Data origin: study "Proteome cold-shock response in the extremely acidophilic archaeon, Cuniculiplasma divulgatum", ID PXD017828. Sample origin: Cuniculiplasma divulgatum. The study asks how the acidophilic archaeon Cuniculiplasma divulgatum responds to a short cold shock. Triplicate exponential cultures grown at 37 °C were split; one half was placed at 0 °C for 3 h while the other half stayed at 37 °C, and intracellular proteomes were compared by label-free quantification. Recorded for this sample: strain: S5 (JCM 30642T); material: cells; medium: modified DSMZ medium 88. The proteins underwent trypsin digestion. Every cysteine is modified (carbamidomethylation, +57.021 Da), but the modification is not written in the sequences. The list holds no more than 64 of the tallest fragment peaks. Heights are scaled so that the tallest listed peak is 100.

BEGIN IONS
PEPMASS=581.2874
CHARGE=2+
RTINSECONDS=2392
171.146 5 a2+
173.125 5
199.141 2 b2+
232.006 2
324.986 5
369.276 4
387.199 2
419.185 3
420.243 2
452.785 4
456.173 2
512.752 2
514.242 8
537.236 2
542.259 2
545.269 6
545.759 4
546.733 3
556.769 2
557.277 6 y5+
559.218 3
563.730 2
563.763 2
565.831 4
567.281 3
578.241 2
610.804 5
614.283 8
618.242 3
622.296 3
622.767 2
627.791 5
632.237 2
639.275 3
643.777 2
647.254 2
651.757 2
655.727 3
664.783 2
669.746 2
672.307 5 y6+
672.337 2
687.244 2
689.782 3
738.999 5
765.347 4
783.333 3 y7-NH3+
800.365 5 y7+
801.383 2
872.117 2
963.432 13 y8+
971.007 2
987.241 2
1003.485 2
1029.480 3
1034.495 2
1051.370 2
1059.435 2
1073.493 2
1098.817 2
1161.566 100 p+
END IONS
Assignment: VVYQDGTHSR
Est. probability: 80%
Measured neutral mass: 1160.560 Da